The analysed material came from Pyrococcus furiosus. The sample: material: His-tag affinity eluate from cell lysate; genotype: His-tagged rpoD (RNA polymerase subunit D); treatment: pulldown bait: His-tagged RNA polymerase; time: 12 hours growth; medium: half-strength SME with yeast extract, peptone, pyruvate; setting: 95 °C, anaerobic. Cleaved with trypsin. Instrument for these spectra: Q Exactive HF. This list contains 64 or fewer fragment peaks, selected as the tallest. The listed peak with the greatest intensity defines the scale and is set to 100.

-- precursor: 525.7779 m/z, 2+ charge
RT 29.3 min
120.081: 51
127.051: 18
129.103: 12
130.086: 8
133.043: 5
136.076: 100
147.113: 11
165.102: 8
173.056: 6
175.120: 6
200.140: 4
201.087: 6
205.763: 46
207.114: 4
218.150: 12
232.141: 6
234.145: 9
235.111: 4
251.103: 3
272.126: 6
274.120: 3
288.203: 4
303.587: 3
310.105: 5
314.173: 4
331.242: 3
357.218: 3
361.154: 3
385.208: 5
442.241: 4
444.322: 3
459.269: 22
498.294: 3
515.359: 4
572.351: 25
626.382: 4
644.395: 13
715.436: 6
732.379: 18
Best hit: GDYAEALIAK (confident)
Modifications: none; Elemental formula: C47H75N11O16; Calculated monoisotopic mass: 1049.5393 Da; Matched intensity: 43%
Identified fragments:
120.081: 51 <?>
127.051: 18 <?>
129.103: 12 <y1-H2O>
130.086: 8 <y1-NH3>
133.043: 5 <?>
136.076: 100 <Imm-Y>
147.113: 11 <y1>
165.102: 8 <?>
173.056: 6 <b2>
175.120: 6 <?>
200.140: 4 <y2-H2O>
201.087: 6 <?>
205.763: 46 <?>
207.114: 4 <?>
218.150: 12 <y2>
232.141: 6 <?>
234.145: 9 <?>
235.111: 4 <?>
251.103: 3 <?>
272.126: 6 <int(AEA)>
274.120: 3 <?>
288.203: 4 <?>
303.587: 3 <?>
310.105: 5 <?>
314.173: 4 <int(EAL)>
331.242: 3 <?>
357.218: 3 <?>
361.154: 3 <?>
385.208: 5 <int(AEAL)>
442.241: 4 <?>
444.322: 3 <y4>
459.269: 22 <?>
498.294: 3 <?>
515.359: 4 <y5>
572.351: 25 <?>
626.382: 4 <y6-H2O>
644.395: 13 <y6>
715.436: 6 <y7>
732.379: 18 <?>